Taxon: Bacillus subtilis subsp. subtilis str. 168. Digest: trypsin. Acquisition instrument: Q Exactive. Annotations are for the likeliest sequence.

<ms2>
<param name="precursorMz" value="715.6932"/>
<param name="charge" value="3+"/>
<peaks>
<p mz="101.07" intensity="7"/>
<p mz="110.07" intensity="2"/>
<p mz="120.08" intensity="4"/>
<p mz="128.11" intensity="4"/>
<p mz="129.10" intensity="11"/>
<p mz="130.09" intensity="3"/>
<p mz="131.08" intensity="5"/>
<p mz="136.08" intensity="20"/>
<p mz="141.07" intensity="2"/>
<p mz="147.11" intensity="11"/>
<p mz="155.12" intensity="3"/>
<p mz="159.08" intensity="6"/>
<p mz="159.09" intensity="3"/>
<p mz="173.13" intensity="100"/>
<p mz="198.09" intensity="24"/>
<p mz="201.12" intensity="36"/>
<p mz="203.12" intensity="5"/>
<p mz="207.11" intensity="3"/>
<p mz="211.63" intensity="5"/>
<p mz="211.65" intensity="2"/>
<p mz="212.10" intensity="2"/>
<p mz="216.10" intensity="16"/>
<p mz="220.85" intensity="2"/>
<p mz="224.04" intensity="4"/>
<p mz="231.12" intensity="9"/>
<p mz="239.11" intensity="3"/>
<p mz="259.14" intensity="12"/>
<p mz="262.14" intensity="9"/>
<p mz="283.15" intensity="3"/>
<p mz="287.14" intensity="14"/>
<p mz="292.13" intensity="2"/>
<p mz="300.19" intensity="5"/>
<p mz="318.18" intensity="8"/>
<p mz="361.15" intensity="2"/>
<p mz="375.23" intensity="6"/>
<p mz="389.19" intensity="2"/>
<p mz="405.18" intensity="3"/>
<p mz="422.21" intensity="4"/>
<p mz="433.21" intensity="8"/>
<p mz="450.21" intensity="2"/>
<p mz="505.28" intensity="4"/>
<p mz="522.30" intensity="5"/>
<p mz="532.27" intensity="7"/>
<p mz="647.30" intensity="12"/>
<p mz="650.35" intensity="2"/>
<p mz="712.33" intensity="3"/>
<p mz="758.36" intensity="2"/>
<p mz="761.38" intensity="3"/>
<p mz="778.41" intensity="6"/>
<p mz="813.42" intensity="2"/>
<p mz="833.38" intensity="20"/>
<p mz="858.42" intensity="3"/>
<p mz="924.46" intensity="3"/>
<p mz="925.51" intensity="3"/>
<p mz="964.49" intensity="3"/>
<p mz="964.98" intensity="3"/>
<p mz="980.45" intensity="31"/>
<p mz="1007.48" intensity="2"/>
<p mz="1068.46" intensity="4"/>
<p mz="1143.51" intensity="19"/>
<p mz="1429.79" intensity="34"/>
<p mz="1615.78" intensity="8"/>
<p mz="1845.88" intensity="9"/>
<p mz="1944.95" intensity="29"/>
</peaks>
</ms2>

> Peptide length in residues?
Its length is 18 residues.

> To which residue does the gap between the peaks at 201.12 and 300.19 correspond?
The interval measures 99.07 and matches valine (V), residue mass 99.07.

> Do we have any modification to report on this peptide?
No modifications to list.

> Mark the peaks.
immonium Q: 101.07
immonium H: 110.07
immonium F: 120.08
y(1)-H2O: 129.10
y(1)-NH3: 130.09
y(1): 147.11
a(2): 173.13
b(2): 201.12
internal-VM-CO: 203.12
internal-VM: 231.12
internal-TH: 239.11
y(2): 262.14
b(3): 300.19
y(3): 375.23
y(4): 522.30
y(5): 650.35
y(6)-NH3: 761.38
y(6): 778.41
y(13): 1615.78
y(15): 1845.88
y(16): 1944.95

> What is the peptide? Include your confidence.
TVVMVTHEQNEVQQFLDK, probability 99%

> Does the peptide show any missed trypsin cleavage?
No, none.